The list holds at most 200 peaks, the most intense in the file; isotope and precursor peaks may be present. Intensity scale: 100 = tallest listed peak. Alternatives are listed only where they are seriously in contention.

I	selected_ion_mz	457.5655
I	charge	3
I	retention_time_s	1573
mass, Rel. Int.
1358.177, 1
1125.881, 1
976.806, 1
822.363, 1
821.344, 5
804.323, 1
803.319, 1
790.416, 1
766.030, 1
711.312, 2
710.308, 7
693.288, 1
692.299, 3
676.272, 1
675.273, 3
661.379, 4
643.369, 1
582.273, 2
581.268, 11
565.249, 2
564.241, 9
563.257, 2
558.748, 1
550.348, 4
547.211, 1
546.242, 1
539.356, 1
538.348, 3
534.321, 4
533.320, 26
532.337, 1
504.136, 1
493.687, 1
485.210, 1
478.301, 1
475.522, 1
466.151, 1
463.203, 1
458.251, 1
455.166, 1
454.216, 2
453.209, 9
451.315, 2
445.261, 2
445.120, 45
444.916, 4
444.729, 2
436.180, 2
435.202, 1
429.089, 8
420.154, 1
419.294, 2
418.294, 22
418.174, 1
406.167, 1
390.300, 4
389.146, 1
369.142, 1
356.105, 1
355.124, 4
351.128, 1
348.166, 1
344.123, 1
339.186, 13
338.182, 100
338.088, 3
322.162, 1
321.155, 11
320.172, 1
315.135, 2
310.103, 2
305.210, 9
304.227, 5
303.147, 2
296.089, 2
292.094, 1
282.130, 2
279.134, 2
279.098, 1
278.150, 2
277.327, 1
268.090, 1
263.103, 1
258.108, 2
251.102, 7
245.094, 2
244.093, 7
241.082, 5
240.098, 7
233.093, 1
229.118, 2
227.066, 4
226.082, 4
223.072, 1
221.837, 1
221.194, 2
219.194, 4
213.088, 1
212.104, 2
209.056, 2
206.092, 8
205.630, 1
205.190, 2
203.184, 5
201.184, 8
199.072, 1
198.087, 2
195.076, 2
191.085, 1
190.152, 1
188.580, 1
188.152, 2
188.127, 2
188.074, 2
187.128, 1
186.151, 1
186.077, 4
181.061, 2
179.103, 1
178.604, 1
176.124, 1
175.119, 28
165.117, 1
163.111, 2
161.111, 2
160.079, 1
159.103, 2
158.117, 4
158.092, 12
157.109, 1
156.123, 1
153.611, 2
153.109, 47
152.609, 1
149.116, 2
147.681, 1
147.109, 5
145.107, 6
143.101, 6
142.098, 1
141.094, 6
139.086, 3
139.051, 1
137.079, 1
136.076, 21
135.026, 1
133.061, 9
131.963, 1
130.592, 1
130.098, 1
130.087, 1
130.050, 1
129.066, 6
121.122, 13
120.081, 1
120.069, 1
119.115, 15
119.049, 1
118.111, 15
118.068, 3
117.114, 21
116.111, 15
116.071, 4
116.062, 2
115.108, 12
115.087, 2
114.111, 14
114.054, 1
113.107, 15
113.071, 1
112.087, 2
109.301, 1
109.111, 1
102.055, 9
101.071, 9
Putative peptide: [iTRAQ8plex]-LDQEQDYR (prob. 0.99)
Mods: an iTRAQ 8-plex tag on the N-terminus | Theoretical neutral mass: 1369.6781 Da | Precursor mass error: -2.5 ppm | Explained intensity: 60% | Backbone bonds with an ion: 7 of 7 | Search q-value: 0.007 | Order taken from the database: none
Ions assigned: 101.071 (Q immonium); 102.055 (E immonium); 112.087 (R-NH3 immonium); 113.107 (tag reporter); 114.111 (tag reporter); 115.108 (tag reporter); 116.111 (tag reporter); 117.114 (tag reporter); 118.111 (tag reporter); 119.115 (tag reporter); 121.122 (tag reporter); 136.076 (Y immonium); 137.079 (Y immonium isotope); 157.109 (y1-H2O); 158.092 (y1-NH3); 175.119 (y1); 176.124 (y1 isotope); 240.098 (internal-QE-H2O); 244.093 (internal-DQ); 245.094 (internal-DQ isotope); 251.102 (internal-DY-CO); 258.108 (internal-QE); 279.098 (internal-DY); 282.130 (y4-H2O^2); 305.210 (intact tag); 320.172 (y2-H2O); 321.155 (y2-NH3); 322.162 (y2-NH3 isotope); 338.182 (y2); 339.186 (y2 isotope); 390.300 (a1); 418.294 (b1); 419.294 (b1 isotope); 435.202 (y3-H2O); 436.180 (y3-NH3); 453.209 (y3); 454.216 (y3 isotope); 533.320 (b2); 534.321 (b2 isotope); 563.257 (y4-H2O); 564.241 (y4-NH3); 565.249 (y4-NH3 isotope); 581.268 (y4); 582.273 (y4 isotope); 643.369 (b3-H2O); 661.379 (b3); 692.299 (y5-H2O); 693.288 (y5-NH3); 710.308 (y5); 711.312 (y5 isotope); 790.416 (b4); 821.344 (y6-NH3)

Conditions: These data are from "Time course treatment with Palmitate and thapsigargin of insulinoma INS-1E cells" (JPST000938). Organism of origin: Rattus rattus. Conditions of this sample: material: INS-1E insulinoma cells; strain: INS-1E. Proteins were subjected to digestion with trypsin. Which instrument and fragmentation? LTQ Orbitrap Velos and HCD.